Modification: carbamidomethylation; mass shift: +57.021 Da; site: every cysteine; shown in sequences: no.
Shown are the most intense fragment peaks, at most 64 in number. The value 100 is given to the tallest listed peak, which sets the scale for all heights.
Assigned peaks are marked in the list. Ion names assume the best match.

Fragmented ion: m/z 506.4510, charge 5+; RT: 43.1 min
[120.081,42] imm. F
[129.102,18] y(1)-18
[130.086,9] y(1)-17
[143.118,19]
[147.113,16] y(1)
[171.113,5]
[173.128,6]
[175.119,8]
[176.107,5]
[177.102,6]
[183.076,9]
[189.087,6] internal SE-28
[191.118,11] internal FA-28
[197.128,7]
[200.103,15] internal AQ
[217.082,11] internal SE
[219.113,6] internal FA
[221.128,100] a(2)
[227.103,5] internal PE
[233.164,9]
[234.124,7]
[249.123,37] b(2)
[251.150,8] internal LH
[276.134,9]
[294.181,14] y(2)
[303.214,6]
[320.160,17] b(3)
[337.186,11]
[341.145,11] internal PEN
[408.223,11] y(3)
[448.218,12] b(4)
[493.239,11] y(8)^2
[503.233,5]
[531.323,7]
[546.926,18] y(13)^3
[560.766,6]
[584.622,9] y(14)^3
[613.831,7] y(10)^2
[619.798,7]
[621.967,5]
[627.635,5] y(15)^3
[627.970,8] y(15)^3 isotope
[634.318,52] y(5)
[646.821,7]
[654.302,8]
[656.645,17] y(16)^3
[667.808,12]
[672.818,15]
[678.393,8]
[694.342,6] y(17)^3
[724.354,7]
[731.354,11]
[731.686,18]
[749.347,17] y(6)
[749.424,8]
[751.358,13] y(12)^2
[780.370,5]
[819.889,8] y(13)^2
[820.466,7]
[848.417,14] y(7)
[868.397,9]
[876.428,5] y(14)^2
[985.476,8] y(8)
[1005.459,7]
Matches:
  TFAQLSELHCDKLHVDPENFK 99%
Mass error: +0.8 ppm | Observed mass: 2527.219 Da | Order not shown by the fragments: T1-F2, C10-D11, K12-L13, P17-E18

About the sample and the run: The sample was obtained from Homo sapiens. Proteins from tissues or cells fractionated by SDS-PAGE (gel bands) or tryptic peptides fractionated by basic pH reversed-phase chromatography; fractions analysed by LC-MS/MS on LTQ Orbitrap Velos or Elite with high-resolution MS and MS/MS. Recorded for this sample: clinical group: histologically normal; time: fetal; material: testis; extract: basic reversed-phase peptide fractionation; method: basic reversed-phase fractionation, LTQ Orbitrap Elite; fraction: 09. Fragmentation method: HCD.